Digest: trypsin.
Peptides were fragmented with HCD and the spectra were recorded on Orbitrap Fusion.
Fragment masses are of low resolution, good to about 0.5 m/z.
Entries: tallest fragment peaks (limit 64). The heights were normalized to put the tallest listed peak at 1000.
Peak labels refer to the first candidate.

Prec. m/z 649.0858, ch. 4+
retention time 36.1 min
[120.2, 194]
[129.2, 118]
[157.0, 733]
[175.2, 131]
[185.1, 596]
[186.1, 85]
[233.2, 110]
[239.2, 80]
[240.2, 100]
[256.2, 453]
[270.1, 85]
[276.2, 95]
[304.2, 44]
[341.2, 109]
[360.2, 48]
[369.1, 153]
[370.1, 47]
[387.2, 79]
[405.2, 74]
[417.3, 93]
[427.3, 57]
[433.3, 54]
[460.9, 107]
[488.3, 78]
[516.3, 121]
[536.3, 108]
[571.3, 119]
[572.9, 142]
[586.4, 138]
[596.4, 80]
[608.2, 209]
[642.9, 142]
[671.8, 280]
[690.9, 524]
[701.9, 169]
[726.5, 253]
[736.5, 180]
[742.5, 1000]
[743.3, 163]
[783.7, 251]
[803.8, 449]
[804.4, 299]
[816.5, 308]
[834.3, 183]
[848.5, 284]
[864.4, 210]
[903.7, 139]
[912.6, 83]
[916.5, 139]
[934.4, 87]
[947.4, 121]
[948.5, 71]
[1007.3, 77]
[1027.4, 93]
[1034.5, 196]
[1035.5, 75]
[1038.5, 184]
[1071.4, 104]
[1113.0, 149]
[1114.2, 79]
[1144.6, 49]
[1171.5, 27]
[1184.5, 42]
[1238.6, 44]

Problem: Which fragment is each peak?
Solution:
mz,ion
175.2,y1 +R
387.2,y3 +PD
488.3,y4 +T
834.3,y8
947.4,y9 +I
1034.5,y10 +S
1171.5,y11 +H
586.4,y11²⁺
864.4,y17²⁺
1113.0,y21²⁺
742.5,y21³⁺
803.8,y23³⁺ +AI
185.1,b2 +AI
256.2,b3 +A
571.3,y5-H2O
848.5,b8-H2O
341.2,a4
157.0,y1-H2O or a2
369.1,b4 or y3-H2O
736.5,b22³⁺ or y21-H2O³⁺
948.5,y9 M+1
1035.5,y10 M+1

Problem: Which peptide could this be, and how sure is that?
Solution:
1. AIAIPDERTPVASTHSISSATTPDR, 99%